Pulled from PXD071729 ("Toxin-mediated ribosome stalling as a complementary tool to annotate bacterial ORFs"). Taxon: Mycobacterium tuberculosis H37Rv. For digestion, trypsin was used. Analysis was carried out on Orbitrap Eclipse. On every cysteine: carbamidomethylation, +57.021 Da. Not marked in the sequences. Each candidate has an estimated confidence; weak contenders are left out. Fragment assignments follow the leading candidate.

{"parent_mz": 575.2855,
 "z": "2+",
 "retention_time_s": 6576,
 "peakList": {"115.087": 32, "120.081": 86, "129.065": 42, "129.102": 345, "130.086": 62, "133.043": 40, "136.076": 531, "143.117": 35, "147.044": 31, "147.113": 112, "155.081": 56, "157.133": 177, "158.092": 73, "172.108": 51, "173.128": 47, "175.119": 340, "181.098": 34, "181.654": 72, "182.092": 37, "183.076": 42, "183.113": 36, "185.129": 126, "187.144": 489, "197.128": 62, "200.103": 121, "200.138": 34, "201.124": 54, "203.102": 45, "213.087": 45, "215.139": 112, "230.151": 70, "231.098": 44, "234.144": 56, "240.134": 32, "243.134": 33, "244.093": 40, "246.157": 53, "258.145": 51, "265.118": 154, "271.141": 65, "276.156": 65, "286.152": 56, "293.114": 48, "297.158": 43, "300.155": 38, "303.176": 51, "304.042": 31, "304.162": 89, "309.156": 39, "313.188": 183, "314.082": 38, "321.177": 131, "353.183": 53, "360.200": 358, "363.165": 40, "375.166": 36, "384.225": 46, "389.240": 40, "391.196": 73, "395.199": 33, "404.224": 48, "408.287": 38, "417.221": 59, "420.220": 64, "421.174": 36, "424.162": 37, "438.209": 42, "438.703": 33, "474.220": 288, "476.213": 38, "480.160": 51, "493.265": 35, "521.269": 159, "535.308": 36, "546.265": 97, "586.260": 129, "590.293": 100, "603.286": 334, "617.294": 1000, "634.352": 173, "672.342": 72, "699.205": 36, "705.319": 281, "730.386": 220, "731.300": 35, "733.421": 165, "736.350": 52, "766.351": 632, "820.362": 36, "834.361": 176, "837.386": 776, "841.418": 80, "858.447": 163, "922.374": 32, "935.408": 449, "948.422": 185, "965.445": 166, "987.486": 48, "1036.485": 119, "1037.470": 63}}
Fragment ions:
175.119 y1
246.157 y2
303.176 y3
360.200 y4
603.286 y6
766.351 y7
837.386 y8
965.445 y9
1036.485 y10
185.129 b2
313.188 b3
384.225 b4
158.092 y1-17
286.152 y3-17
586.260 y6-17
375.166 y7-17(2+)
820.362 y8-17
948.422 y9-17
474.220 y9-18(2+)
157.133 a2
271.141 internal-AQA
363.165 internal-QAY
136.076 imm(Y)
Top candidate: LAQAYQDGGAR
Match confidence: almost certain, 99%
Elemental formula: C48H76N16O17; Monoisotopic mass: 1148.5574 Da; Explained intensity: 40%; Bonds covered: 9 of 10; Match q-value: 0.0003; Protein: Indole-3-glycerol phosphate synthase (trpC, P9WFX7); Position in protein: 77-87; Precursor neutral mass: 1148.556 Da; Stretches of unproven order: Q6-D7
Probably co-isolated: TLTEDDASAAR (2+), giving b2 215.139, y4 404.224, y6 590.293, y7 705.319, y8 834.361, y9 935.408